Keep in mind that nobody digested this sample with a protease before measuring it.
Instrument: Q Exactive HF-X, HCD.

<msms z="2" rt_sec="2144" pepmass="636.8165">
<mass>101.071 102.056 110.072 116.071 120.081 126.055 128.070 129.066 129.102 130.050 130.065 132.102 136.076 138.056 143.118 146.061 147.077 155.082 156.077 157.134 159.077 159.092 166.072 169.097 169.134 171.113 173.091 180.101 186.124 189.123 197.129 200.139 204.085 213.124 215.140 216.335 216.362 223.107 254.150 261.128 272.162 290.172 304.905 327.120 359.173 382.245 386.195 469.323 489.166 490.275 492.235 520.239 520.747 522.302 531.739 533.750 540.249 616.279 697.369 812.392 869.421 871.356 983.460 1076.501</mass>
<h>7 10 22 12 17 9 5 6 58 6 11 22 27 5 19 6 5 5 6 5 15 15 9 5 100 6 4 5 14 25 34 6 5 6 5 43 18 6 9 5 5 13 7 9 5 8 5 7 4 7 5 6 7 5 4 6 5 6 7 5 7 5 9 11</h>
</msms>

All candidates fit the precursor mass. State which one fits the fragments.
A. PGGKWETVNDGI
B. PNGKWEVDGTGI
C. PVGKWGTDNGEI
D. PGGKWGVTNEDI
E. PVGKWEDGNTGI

E. Match counts for b and y ions: 3 for A, 5 for B, 5 for C, 2 for D and 12 for E.

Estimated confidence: almost certain
Peak assignments: [(102.056, "E immonium"), (132.102, "y1"), (159.092, "W immonium"), (169.134, "a2"), (171.113, "y2-H2O"), (189.123, "y2"), (197.129, "b2"), (254.150, "b3"), (272.162, "y3-H2O"), (290.172, "y3"), (382.245, "b4"), (492.235, "b9++"), (533.750, "b10-H2O++"), (697.369, "b6"), (812.392, "b7"), (869.421, "b8"), (983.460, "b9"), (1076.501, "y10")]